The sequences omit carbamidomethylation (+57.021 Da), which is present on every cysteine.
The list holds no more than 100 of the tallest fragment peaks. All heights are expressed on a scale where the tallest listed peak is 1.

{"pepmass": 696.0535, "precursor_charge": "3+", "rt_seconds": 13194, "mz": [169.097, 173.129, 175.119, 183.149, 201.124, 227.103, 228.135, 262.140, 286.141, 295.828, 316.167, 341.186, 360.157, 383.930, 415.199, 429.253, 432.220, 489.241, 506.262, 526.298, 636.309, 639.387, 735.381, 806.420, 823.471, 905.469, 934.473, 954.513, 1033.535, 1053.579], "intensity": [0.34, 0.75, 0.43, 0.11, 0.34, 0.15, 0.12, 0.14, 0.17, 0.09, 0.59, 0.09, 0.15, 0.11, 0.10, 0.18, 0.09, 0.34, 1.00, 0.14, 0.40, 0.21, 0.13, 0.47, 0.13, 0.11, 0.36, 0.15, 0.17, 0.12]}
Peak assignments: 175.119 is y1; 432.220 is y3; 489.241 is y4; 636.309 is y5; 735.381 is y6; 806.420 is y7; 934.473 is y8; 1033.535 is y9; 169.097 is b2; 316.167 is b3; 429.253 is b4; 526.298 is b5; 639.387 is b6; 823.471 is b8; 954.513 is b9; 1053.579 is b10; 415.199 is y3-NH3; 228.135 is int VQ
Possible identities: {"PAFIPLPSMVVQAVFGQER": 0.99}
Modifications: none
Formula: C97H152N24O25S
Explained intensity: 58%
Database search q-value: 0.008
Taxon: Felis catus
Measured neutral mass: 2085.139 Da

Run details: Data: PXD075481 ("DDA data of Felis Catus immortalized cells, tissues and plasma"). Origin (species): Felis catus. The sample: material: brain tissue; health: healthy. The peptides result from digestion with trypsin. Acquisition details: instrument Q Exactive HF, fragmentation HCD.